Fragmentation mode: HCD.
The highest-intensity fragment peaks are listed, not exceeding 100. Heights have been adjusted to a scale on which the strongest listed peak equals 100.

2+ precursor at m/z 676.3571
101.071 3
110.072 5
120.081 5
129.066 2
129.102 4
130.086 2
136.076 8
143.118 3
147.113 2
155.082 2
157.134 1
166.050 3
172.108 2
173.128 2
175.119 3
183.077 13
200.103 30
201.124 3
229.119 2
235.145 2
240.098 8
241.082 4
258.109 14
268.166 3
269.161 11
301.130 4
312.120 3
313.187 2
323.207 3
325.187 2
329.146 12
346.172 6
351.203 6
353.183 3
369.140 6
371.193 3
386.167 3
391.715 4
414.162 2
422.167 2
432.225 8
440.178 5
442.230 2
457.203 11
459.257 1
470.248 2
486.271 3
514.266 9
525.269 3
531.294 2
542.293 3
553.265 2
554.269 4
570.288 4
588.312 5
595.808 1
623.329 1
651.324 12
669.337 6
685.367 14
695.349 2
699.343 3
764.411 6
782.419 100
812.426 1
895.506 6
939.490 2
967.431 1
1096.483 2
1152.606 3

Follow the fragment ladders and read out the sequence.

Charge 2+ and m/z 676.3571 put the neutral mass of the precursor at 1350.700 Da.

Reading the y ions from the C-terminus, with water plus a proton (19.018) as the start:
y2 269.161: +250.143 = a gap that may be H + L/I (this step gives no order)
y3 432.225: +163.064 = Y
y4 531.294: +99.069 = V
y5 588.312: +57.018 = G
y6 685.367: +97.055 = P
y7 782.419: +97.052 = P
y8 895.506: +113.087 = L/I
y10 1152.606: +257.100 = a gap that may be A + W, or C(+57.02) + P, or E + Q (this step gives no order)
Taking the last y ion from MH+ leaves 199.10 = a gap that may be A + Q (this step gives no order)

With a proton (1.007) as the starting point, the b ladder from the N-terminus reads:
b2 200.103: +199.096 = a gap that may be A + Q (this step gives no order)
b3 329.146: +129.043 = E
b4 457.203: +128.057 = Q
b5 570.288: +113.085 = L/I

Reading, N- to C-terminus: {199.096}EQLPPGVY{250.143} (unresolved stretches are given as masses). L is written for L/I.

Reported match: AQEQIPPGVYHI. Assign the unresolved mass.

Gap 199.096 -> AQ (199.096)
Gap 250.143 -> HI (250.143)
Peptide mass: 1350.693 Da (calculated).

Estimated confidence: 99%
Identified fragments:
269.16 → y2 +HI
432.23 → y3 +Y
531.29 → y4 +V
588.31 → y5 +G
685.37 → y6 +P
782.42 → y7 +P
391.72 → y7^2+
895.51 → y8 +I
1152.61 → y10 +EQ
200.10 → b2 +AQ
329.15 → b3 +E
457.20 → b4 +Q
570.29 → b5 +I
183.08 → b2-17
312.12 → b3-17
440.18 → b4-17
553.27 → b5-17
172.11 → a2
542.29 → a5
155.08 → internal PG
240.10 → internal QE-18
258.11 → internal QE
301.13 → internal YH
351.20 → internal PPGV
353.18 → internal EQI-18
371.19 → internal EQI
386.17 → internal QEQ
514.27 → internal PPGVY
554.27 → internal PGVYH
651.32 → internal PPGVYH
101.07 → imm. Q
110.07 → imm. H
136.08 → imm. Y